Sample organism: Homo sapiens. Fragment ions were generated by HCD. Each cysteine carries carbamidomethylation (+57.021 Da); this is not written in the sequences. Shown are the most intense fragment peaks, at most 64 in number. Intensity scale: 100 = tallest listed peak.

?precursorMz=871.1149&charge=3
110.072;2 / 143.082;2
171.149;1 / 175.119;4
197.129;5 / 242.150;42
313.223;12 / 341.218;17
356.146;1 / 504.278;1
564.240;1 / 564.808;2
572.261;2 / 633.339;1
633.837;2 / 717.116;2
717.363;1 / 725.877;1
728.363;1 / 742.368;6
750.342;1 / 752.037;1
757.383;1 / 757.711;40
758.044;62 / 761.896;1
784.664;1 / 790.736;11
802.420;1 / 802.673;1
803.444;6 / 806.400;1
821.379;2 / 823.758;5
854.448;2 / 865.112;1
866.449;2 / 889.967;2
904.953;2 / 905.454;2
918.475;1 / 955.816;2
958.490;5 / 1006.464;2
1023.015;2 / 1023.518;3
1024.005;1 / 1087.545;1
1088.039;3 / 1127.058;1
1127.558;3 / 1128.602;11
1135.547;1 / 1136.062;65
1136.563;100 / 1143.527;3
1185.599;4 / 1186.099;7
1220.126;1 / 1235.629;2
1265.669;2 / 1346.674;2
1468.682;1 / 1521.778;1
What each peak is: y20 2+ isotope = 1136.563 | y20 2+ = 1136.062 | b3 = 242.150 | b4 = 341.218 | a4 = 313.223 | y21 3+ = 790.736 | y9 = 1128.602 | y21 2+ isotope = 1186.099 | y6 = 803.444 | b15 2+ = 742.368 | internal-VP = 197.129 | y22 3+ = 823.758 | y17 2+ = 958.490 | y21 2+ = 1185.599 | y1 = 175.119 | y19 2+ isotope = 1088.039 | y18 2+ isotope = 1023.518 | y20-NH3 2+ = 1127.558 | b18 2+ isotope = 905.454 | b2 = 143.082 | y15 2+ = 854.448 | y16 2+ = 889.967 | y18 2+ = 1023.015 | y10 = 1265.669 | y9 2+ = 564.808 | b14 = 1346.674 | b18 2+ = 904.953 | imm(H) = 110.072 | y20-H2O 2+ = 1127.058 | y19 2+ = 1087.545 | y10 2+ = 633.339 | y7 = 918.475 | y14-NH3 2+ = 802.420 | internal-PEQ(deam) = 356.146 | y12-NH3 2+ = 717.363 | y12 2+ = 725.877 | y4 = 504.278 | precursor-H2O 3+ = 865.112 | internal-PEQ(deam)HA = 564.240 | y13 = 1521.778
Ranked matches: {"AAVVPEQ(deam)HASVAGQHPLDWLLTDR": "very high"}
PTMs: deamidation on Q7
Molecular formula: C116H179N33O36
Protein match: BMP/retinoic acid-inducible neural-specific protein 2 (BRINP2, Q9C0B6)
Protein positions: 39-62
Neutral mass: 2610.323 Da
Stretches of unproven order: S10-V11, G13-Q14, P16-L17, W19-L20, L21-D23